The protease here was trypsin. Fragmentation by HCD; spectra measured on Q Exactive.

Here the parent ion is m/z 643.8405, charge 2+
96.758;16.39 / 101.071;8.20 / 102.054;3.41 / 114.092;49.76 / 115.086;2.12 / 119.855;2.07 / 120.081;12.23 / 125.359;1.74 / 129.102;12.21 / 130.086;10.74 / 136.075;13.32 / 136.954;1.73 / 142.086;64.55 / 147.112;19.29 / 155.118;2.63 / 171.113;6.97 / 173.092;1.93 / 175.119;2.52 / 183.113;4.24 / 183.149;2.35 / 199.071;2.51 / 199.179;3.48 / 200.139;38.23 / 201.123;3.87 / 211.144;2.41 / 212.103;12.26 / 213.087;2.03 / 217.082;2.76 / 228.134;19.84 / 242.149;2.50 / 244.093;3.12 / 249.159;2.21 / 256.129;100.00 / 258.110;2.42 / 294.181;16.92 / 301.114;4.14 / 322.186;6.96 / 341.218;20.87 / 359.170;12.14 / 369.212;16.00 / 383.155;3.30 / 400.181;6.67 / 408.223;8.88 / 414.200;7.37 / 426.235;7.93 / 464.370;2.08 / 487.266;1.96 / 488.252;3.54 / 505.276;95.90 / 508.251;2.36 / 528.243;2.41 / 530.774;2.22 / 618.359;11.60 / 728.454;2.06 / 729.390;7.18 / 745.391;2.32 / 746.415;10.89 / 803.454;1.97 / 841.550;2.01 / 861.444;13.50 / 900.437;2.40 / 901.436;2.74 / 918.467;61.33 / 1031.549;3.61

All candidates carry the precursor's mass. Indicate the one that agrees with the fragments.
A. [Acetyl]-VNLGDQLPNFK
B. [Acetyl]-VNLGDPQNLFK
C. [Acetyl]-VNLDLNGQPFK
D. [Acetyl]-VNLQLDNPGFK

Select A ([Acetyl]-VNLGDQLPNFK).

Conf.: firm
Peaks accounted for: 147.112 y1, 294.181 y2, 408.223 y3, 505.276 y4, 618.359 y5, 746.415 y6, 861.444 y7, 918.467 y8, 1031.549 y9, 142.086 b1, 256.129 b2, 369.212 b3, 426.235 b4, 129.102 y1-H2O, 130.086 y1-NH3, 487.266 y4-H2O, 488.252 y4-NH3, 729.390 y6-NH3, 901.436 y8-NH3, 114.092 a1, 228.134 a2, 341.218 a3, 171.113 internal-LG, 183.149 internal-LP-CO, 211.144 internal-LP, 212.103 internal-PN, 242.149 internal-QL, 244.093 internal-DQ, 301.114 internal-GDQ, 359.170 internal-PNF, 400.181 internal-NLGD, 414.200 internal-LGDQ, 101.071 immonium Q, 120.081 immonium F